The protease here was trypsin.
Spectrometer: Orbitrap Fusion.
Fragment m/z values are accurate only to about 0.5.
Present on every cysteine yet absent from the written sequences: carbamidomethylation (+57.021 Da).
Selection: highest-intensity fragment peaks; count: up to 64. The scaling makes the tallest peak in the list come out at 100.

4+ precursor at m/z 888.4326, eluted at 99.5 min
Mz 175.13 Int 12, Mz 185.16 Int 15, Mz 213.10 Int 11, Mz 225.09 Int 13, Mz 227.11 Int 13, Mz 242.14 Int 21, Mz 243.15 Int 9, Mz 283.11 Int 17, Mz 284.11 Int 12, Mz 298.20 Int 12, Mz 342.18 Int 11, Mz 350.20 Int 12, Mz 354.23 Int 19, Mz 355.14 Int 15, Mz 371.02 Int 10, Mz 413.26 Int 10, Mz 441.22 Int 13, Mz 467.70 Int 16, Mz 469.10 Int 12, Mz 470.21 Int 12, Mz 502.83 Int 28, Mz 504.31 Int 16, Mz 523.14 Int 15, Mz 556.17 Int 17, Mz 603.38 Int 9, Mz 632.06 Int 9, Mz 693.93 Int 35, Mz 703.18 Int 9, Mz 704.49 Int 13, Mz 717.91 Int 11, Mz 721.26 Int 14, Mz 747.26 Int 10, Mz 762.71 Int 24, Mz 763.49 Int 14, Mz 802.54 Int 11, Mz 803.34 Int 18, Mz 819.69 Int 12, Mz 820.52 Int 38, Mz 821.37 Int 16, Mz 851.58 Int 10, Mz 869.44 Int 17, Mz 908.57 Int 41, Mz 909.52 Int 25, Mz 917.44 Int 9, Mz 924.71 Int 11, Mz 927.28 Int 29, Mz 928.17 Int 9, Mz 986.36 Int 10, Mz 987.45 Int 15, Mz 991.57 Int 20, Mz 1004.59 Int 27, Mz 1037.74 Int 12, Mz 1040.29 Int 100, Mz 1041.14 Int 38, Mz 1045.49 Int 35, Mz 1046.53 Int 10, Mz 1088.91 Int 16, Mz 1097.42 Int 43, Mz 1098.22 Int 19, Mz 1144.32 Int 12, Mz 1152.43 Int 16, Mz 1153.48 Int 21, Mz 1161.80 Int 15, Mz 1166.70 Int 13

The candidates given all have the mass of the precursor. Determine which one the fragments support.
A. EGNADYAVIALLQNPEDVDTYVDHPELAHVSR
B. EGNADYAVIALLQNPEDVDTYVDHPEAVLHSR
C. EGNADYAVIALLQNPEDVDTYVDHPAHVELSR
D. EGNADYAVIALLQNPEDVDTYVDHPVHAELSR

Chosen: C (EGNADYAVIALLQNPEDVDTYVDHPAHVELSR). Ion matches (b and y): 16 for A, 16 for B, 18 for C and 16 for D.

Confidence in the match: 99%
Explained peaks: 175.13 -> y1; 504.31 -> y4; 603.38 -> y5; 908.57 -> y8; 1045.49 -> y9; 927.28 -> y16++; 991.57 -> y17++; 1040.29 -> y18++; 693.93 -> y18+++; 721.26 -> b7; 820.52 -> b8; 1004.59 -> b10; 283.11 -> b3-H2O; 354.23 -> b4-H2O; 470.21 -> b5-NH3; 803.34 -> b8-NH3; 987.45 -> b10-NH3; 1097.42 -> y19++ or b30+++; 821.37 -> b8 isotope; 909.52 -> y8 isotope; 1046.53 -> y9 isotope